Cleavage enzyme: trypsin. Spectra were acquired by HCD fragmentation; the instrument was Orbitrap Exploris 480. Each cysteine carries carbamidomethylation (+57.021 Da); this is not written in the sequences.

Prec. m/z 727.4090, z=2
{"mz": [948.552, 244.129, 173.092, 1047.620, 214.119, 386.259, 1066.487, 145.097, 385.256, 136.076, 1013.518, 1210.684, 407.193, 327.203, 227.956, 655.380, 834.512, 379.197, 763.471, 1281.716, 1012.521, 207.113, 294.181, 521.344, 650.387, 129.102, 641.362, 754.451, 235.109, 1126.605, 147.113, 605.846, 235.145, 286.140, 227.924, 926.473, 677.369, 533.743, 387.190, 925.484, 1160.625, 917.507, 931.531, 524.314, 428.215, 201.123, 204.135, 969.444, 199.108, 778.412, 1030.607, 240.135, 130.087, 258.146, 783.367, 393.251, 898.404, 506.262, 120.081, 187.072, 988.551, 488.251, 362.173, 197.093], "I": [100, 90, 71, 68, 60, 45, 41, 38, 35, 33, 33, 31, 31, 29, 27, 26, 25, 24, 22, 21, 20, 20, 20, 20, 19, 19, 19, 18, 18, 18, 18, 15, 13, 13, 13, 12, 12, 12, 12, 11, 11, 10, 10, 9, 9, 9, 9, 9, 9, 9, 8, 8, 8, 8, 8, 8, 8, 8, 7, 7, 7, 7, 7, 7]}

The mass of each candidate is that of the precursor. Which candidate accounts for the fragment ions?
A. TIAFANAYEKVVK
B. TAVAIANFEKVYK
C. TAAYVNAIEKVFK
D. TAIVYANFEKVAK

Answer: C
How many b and y ions does each candidate match? 1 for A, 4 for B, 19 for C and 4 for D.

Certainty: near certain, 99%
Fragment assignments:
m/z 120.08: imm(F)
m/z 129.10: y1-H2O
m/z 130.09: y1-NH3
m/z 136.08: imm(Y)
m/z 145.10: a2
m/z 147.11: y1
m/z 173.09: b2
m/z 207.11: internal-AY-CO
m/z 214.12: internal-VN
m/z 235.11: internal-AY
m/z 240.14: internal-EK-H2O
m/z 244.13: b3
m/z 258.15: internal-EK
m/z 294.18: y2
m/z 379.20: a4
m/z 393.25: y3
m/z 407.19: b4
m/z 428.22: internal-NAIE
m/z 488.25: b5-H2O
m/z 506.26: b5
m/z 521.34: y4
m/z 524.31: y9^2+
m/z 605.85: y10^2+
m/z 641.36: y11^2+
m/z 650.39: y5
m/z 763.47: y6
m/z 834.51: y7
m/z 931.53: y8-NH3
m/z 948.55: y8
m/z 1047.62: y9
m/z 1160.63: b11
m/z 1210.68: y10
m/z 1281.72: y11